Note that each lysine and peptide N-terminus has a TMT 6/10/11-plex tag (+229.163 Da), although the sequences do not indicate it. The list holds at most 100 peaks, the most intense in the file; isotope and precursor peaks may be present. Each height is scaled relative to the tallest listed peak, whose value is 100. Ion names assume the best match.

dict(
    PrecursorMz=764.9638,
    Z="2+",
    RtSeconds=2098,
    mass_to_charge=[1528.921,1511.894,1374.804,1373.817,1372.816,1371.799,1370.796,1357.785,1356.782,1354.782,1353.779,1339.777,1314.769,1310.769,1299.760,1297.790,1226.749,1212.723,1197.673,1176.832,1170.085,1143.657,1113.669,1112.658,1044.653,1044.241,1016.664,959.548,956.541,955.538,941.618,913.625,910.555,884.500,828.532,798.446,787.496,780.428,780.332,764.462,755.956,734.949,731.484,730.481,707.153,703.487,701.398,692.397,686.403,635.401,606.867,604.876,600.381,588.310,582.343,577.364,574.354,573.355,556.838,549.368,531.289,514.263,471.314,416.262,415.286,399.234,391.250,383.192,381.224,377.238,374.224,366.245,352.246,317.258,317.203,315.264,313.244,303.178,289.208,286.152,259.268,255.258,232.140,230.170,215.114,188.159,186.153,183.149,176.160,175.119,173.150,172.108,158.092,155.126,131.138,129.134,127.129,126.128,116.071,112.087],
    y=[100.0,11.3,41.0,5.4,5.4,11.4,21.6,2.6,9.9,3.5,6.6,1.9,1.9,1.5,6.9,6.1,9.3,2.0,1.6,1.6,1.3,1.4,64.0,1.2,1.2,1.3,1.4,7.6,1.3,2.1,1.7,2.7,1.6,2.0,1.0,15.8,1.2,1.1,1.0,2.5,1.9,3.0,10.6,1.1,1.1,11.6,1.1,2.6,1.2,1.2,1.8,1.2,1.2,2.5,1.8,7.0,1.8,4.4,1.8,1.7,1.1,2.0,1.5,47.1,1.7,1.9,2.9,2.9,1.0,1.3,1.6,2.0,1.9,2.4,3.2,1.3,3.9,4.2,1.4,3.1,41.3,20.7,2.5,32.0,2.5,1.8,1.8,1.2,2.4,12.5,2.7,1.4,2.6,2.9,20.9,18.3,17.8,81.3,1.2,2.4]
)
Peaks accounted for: 175.119 y1 +R; 232.140 y2 +G; 303.178 y3 +A; 416.262 y4 +I; 531.289 y5 +D; 588.310 y6 +G; 701.398 y7 +I; 798.446 y8 +P; 1212.723 y10 +GK; 606.867 y10++; 317.203 b1 +S; 374.224 b2 +G; 731.484 b3 +K; 828.532 b4 +P; 941.618 b5 +I; 471.314 b5++; 1113.669 b7 +GD; 1226.749 b8 +I; 1297.790 b9 +A; 158.092 y1-NH3; 215.114 y2-NH3; 286.152 y3-NH3; 399.234 y4-NH3; 514.263 y5-NH3; 604.876 b8-H2O++; 289.208 a1; 703.487 a3; 913.625 a5; 755.956 precursor-H2O++; 1528.921 precursor; 383.192 internal PIGD; 112.087 imm R-NH3; 230.170 tag ion; 126.128 reporter ion; 127.129 reporter ion; 129.134 reporter ion; 131.138 reporter ion
Best hit: SGKPIGDIAGR (prob. 99%)
Modified residues: only the fixed ones; Formula: C61[13C]8H119N17[15N]2O19; Theoretical neutral mass: 1527.9139 Da; Precursor mass error: -0.5 ppm; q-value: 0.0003; Species: Pisum sativum; Neutral mass: 1527.913 Da

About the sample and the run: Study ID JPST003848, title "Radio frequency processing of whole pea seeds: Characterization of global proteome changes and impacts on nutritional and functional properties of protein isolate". The specimen is from Lathyrus oleraceus subsp. oleraceus. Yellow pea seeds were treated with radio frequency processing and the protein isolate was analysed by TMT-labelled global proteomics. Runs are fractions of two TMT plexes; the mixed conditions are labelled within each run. The peptides come from proteins digested with trypsin. The experiment used Q Exactive as its mass spectrometer.